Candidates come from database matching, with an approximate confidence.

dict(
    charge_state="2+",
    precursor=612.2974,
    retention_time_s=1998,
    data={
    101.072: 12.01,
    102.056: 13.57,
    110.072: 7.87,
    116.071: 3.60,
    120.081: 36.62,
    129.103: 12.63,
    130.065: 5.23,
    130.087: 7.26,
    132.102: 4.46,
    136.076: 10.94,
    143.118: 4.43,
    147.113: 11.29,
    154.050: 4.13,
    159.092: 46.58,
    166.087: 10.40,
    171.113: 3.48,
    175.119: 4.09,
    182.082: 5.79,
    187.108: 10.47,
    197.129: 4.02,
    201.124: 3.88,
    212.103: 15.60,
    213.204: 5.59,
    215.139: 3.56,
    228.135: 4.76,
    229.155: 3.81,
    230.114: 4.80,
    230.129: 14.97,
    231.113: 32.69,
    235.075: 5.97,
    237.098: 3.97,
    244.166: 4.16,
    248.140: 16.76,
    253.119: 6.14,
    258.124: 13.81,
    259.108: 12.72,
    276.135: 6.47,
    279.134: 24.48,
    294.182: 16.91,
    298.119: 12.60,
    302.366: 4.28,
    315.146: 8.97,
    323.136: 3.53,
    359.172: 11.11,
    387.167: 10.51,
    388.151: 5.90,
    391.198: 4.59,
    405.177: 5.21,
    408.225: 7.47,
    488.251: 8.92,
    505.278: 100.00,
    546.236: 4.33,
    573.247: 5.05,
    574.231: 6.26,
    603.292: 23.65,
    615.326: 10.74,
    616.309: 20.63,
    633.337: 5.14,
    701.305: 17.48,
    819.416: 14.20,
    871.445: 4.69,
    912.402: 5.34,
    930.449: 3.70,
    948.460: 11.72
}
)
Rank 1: QFEWQPNFK
Confidence: 0.99
Elemental formula: C59H78N14O15 | Calculated monoisotopic mass: 1222.5771 Da | Precursor error: +2.6 ppm | Bond coverage: 7 of 8 | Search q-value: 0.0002
Labelled peaks: a1 = 101.072, imm. E = 102.056, imm. F = 120.081, y1-H2O = 129.103, y1-NH3 = 130.087, y1 = 147.113, imm. W = 159.092, internal PN = 212.103, a2 = 248.140, b2-H2O = 258.124, b2-NH3 = 259.108, b2 = 276.135, y2 = 294.182, internal WQ = 315.146, internal PNF = 359.172, b3-H2O = 387.167, b3-NH3 = 388.151, y3-NH3 = 391.198, b3 = 405.177, y3 = 408.225, y4-NH3 = 488.251, y4 = 505.278, b4-H2O = 573.247, b4-NH3 = 574.231, precursor-H2O 2+ = 603.292, y5-NH3 = 616.309, y5 = 633.337, b5-H2O = 701.305, y6 = 819.416, b7-H2O = 912.402, y7-H2O = 930.449, y7 = 948.460

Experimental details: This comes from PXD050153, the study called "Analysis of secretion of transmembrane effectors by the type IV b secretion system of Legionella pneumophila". Organism(s): Legionella pneumophila. The study asks how transmembrane-domain effectors of Legionella pneumophila are secreted by the type IVb (Dot/Icm) secretion system. Bacterial crude membranes were separated on a sucrose density gradient into 12 fractions, and fractions were analysed by in-gel digestion and LC-MS/MS to profile effector localisation. Some inner membrane samples were urea-extracted before analysis. Digestion of the proteins employed trypsin. How were the spectra acquired? On Q Exactive, using HCD.